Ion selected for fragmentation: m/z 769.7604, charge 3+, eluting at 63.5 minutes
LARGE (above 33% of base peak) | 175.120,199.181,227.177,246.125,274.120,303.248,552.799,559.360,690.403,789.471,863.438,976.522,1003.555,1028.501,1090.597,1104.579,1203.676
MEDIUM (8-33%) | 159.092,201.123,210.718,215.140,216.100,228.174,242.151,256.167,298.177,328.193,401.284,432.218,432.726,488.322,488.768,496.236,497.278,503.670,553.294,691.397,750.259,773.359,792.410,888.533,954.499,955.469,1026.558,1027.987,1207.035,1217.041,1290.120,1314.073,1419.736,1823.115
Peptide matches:
#1 K(prop)VQHQDALQISDVVMASLLR (leaning, 70%)
#2 (prop)-KVQHQDALQISDVVMASLLR (doubtful, 20%)
From protein: Importin subunit beta-1 (KPNB1, Q14974) | Protein positions: 594-613 | Taxon: Homo sapiens | Precursor neutral mass: 2306.259 Da
Ion assignments under the best match:
y1+: 175.12
internal LL-CO: 199.18
internal IS: 201.12
internal LL: 227.18
internal LQ: 242.15
y3+: 401.28
b7++: 432.22
y4+: 488.32
b8++: 488.77
b9++: 552.80
y5+: 559.36
y6+: 690.40
y7+: 789.47
b6+: 792.41
b7+: 863.44
y8+: 888.53
b8+: 976.52
y9+: 1003.56
y10+: 1090.60
b9+: 1104.58
y11+: 1203.68
b12+: 1419.74

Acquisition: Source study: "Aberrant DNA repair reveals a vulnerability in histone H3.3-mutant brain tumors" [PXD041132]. Sample organism: Homo sapiens. Total extracts run on SDS-PAGE; histone and SNAP-H3.3 bands excised, propionylated, trypsin digested, C8 StageTip cleaned; C18 nanoLC 50-min gradient, Q Exactive HF DDA top10. Experimental condition: run type: blank. The enzyme used for digestion was trypsin. Run on Q Exactive HF, fragmented with HCD.